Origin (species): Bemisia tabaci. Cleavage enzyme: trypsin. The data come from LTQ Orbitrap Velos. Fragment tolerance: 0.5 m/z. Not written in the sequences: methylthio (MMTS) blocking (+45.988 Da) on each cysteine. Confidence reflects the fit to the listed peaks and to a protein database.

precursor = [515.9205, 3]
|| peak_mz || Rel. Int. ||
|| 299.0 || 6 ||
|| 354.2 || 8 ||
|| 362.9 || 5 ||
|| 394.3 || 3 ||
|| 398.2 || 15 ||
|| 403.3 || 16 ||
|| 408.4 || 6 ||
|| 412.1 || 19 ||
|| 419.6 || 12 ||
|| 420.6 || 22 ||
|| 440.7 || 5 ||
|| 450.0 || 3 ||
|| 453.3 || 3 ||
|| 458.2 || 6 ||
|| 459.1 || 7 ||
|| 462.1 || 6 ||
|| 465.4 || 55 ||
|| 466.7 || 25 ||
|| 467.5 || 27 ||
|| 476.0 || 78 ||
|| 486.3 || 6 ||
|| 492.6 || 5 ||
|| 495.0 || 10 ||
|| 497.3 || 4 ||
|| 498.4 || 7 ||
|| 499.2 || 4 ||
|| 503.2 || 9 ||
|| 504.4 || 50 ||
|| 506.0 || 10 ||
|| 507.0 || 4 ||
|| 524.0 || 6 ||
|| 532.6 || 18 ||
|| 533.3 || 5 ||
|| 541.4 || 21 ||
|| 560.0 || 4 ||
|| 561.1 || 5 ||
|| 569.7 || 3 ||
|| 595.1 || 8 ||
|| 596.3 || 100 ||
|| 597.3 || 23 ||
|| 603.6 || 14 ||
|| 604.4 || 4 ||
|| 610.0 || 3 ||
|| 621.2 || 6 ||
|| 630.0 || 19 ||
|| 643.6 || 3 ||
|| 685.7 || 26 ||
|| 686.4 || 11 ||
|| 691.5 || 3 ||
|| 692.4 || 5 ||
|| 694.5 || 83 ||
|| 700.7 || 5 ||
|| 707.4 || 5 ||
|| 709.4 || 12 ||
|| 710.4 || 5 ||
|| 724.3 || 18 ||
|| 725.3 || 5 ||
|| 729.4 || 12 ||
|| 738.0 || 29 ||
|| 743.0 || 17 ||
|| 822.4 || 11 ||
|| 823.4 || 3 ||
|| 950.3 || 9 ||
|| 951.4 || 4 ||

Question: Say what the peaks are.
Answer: 465.4 = y4; 596.3 = y5 +M; 724.3 = y6 +Q; 630.0 = y11++; 694.5 = y12++ +E; 738.0 = y13++ +S; 709.4 = b7; 822.4 = b8 +L; 412.1 = b8++; 541.4 = b10++ +QM; 707.4 = y6-NH3; 476.0 = b9++ or y8++; 597.3 = y5 M+1; 710.4 = b7 M+1; 725.3 = y6 M+1; 823.4 = b8 M+1

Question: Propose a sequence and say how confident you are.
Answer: ASEGHLNLQMGFNK
Confidence: 0.99
Lower-ranked matches: none in contention

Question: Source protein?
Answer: Calponin-homology (CH) domain-containing protein (BEMITA_LOCUS2284, A0A9P0A3S2), residues 138 to 151.

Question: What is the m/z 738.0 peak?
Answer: The m/z 738.0 peak is y13++, meaning the last 13 residues (SEGHLNLQMGFNK), charge 2+.